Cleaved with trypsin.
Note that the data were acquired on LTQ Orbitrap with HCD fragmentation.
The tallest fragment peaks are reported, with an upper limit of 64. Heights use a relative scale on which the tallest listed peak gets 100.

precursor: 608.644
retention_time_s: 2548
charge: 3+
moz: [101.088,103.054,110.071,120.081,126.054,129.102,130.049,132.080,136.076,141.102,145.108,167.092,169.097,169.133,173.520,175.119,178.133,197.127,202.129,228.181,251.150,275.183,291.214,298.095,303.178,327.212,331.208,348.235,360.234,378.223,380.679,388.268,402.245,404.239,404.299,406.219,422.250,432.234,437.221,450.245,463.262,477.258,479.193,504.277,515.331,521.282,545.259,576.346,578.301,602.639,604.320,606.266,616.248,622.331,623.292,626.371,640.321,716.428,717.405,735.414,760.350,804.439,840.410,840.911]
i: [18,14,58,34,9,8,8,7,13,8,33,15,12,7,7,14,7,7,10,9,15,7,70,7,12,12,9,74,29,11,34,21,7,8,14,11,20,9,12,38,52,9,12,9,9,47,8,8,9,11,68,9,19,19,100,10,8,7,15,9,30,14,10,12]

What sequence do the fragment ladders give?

The neutral mass of the precursor (m/z 608.644, 3+) is 1822.910 Da.

With water plus a proton (19.018) as the starting point, the y ladder from the C-terminus reads:
y1 291.214: +272.196 = K(+144.10)
y2 463.262: +172.048 = D(+57.02)
y3 623.292: +160.030 = C(+57.02)
y4 760.350: +137.058 = H
Final y -> MH+: 1063.57 = an unread stretch

The b series is read from the N-terminus and starts from a proton (1.007):
b1 202.129: +201.122 = G with the terminal +144.10
b2 303.178: +101.049 = T
b3 450.245: +147.067 = F
b4 521.282: +71.037 = A
b5 622.331: +101.049 = T
b6 735.414: +113.083 = L/I

Given the precursor mass, the b ion at 735.414 and the y ion at 760.350 break bonds that are 329.16 apart: an unread stretch

So far the sequence reads (itraq4)-GTFATL<gap 329.16>HC(cam)D(cam)K(itraq4), with masses in place of the unread parts. Leu and Ile weigh the same, so both are written L.

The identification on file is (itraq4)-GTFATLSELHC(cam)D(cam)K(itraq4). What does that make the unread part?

The gap of 329.16 is SEL, calculated 329.159.
Total: 1822.913 Da calculated, 1822.910 Da from the precursor.

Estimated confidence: good, 90%
Interpreted peaks: y1+ at 291.21, y2+ at 463.26, y3+ at 623.29, y4+ at 760.35, y4++ at 380.68, y5++ at 437.22, y7++ at 545.26, b1+ at 202.13, b2+ at 303.18, b3+ at 450.25, b4+ at 521.28, b5+ at 622.33, b6+ at 735.41, y3-NH3+ at 606.27, b3-H2O+ at 432.23, b5-H2O+ at 604.32, b6-H2O+ at 717.41, b7-H2O+ at 804.44, a2+ at 275.18, a3+ at 422.25, precursor-H2O+++ at 602.64, int(LH) at 251.15, int(HC(cam)) at 298.10, immonium H at 110.07, immonium F at 120.08, cleaved tag at 145.11